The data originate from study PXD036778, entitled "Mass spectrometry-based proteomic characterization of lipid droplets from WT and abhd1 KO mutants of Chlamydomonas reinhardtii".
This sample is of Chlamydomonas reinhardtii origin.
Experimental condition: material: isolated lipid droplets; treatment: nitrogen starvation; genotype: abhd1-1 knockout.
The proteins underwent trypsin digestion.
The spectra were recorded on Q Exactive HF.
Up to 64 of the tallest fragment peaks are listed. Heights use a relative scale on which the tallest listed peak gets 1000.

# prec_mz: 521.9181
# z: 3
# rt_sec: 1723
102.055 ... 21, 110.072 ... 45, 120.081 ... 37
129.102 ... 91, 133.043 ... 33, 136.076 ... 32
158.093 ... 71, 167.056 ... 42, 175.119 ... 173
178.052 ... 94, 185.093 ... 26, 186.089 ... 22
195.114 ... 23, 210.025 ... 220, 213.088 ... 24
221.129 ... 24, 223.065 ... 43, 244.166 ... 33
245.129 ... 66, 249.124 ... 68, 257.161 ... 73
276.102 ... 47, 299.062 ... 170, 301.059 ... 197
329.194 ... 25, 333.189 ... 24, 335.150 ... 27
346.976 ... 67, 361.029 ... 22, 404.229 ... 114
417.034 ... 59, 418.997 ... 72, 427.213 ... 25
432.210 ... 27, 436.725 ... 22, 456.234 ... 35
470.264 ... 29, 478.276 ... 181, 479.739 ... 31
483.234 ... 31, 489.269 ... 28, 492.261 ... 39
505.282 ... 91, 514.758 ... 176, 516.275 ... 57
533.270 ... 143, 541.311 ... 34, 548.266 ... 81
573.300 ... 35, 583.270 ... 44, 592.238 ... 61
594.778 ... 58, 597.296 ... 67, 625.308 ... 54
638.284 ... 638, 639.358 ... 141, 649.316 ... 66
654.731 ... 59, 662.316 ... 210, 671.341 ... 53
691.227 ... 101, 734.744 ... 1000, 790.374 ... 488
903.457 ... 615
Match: NAEM[+15.9949]AKLQEEASAR
Confidence: 99%
Alternative assignments: n/a
Mods: oxidation on M4 | Elemental formula: C62H106N20O25S | Calculated mass: 1562.7359 Da | Share of listed intensity explained: 29% | Cleavages seen: 10 of 13 | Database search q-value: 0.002 | Species: Chlamydomonas reinhardtii | Neutral mass: 1562.732 Da | Residues whose order the peaks leave open: N1-A2, M4-A5, S12-A13
Peak identities: 102.06 = imm(E), 158.09 = a2, 175.12 = y1, 186.09 = b2, 333.19 = y3, 404.23 = y4, 516.28 = y9 2+, 533.27 = y5, 625.31 = y11 2+, 662.32 = y6, 790.37 = y7, 903.46 = y8